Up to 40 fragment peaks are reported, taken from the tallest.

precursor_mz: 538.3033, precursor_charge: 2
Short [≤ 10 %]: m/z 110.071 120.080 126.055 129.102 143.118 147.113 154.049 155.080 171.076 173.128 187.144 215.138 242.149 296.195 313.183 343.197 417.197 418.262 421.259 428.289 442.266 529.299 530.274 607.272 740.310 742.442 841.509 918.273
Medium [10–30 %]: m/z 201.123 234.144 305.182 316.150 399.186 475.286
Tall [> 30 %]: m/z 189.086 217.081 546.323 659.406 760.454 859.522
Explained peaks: 147.113 is y1; 234.144 is y2; 305.182 is y3; 418.262 is y4; 475.286 is y5; 546.323 is y6; 659.406 is y7; 760.454 is y8; 859.522 is y9; 217.081 is b2; 316.150 is b3; 417.197 is b4; 129.102 is y1-H2O; 742.442 is y8-H2O; 841.509 is y9-H2O; 421.259 is y9-H2O++; 399.186 is b4-H2O; 189.086 is a2; 529.299 is precursor-H2O++; 173.128 is VT-CO internal; 187.144 is TL-CO internal; 201.123 is VT internal; 215.138 is TL internal; 242.149 is LAG internal; 313.183 is AGLA internal; 343.197 is TLAG internal
Candidates:
1. SEVTLAGLASK: 99%
Mods: none; Theoretical neutral mass: 1074.5921 Da; Backbone bonds with an ion: 9 of 10; Protein match: Supervillin (SVIL, O95425); Protein's organism: Homo sapiens

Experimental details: The biological material was derived from Homo sapiens. The method of fragmentation was HCD.